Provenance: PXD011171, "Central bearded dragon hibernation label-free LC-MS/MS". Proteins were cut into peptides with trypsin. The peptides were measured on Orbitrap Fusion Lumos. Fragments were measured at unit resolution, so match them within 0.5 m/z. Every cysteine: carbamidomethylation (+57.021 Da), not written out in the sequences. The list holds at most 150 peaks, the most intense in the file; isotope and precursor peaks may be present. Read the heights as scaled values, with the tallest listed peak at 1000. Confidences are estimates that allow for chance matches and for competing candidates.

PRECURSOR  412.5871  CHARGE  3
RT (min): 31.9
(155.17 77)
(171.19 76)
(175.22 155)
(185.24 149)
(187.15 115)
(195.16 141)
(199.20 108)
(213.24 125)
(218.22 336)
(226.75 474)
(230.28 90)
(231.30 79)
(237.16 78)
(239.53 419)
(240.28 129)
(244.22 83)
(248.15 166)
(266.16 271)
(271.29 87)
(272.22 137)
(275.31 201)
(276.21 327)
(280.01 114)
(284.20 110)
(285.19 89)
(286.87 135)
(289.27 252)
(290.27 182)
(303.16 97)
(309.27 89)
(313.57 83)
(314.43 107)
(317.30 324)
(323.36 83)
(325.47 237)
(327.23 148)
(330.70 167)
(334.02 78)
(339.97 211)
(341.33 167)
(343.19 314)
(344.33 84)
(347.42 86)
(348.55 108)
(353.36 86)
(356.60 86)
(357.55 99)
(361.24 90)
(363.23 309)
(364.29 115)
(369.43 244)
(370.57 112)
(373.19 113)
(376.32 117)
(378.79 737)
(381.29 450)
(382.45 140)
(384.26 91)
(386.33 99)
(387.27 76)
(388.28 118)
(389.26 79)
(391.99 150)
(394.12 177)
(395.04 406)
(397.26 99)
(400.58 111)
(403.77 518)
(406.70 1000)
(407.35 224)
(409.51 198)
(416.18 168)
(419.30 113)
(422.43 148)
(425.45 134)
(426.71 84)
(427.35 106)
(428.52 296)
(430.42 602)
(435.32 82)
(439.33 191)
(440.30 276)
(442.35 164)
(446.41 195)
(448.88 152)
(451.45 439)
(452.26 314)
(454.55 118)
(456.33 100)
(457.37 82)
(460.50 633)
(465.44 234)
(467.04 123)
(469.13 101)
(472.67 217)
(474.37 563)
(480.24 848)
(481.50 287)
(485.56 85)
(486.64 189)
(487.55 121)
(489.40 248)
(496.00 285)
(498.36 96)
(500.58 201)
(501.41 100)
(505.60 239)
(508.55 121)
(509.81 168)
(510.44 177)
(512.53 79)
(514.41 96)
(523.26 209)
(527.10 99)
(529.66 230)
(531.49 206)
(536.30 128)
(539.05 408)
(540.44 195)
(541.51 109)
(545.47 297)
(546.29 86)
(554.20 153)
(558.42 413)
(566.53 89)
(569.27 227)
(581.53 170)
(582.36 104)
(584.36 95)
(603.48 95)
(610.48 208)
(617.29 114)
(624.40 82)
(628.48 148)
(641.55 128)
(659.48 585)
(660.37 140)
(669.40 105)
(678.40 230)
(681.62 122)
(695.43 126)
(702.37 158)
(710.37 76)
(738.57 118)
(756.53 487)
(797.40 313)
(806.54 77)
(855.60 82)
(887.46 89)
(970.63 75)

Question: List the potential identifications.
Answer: HKDVPTKLVAK (99%)

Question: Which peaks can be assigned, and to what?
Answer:
precursor-H2O+++	406.70
b4	480.24
y7++	378.79
b8++	460.50
y4	430.42
y6	659.48
b7++	403.77
y7	756.53
b3	381.29
b8-H2O++	451.45
y5	558.42
y2	218.22
y3	317.30
b3-H2O	363.23
b10++	545.47
y8++	428.52
b2	266.16
b5++	289.27
b6	678.40
b6++	339.97
b9++	509.81
b2-H2O	248.15
y6 iso1	660.37
b3 iso1	382.45
y8	855.60
b7	806.54
y9	970.63

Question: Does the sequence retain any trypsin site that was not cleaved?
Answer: 2 (after K2 and K7).

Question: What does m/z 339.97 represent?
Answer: The ion at m/z 339.97 is b6++, corresponding to the first 6 residues (HKDVPT), charge 2+.

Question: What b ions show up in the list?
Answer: b2, b3, b4, b5, b6, b7, b8, b9 and b10.

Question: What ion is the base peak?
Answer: Identity of m/z 406.70: precursor-H2O+++ - the whole peptide after loss of water.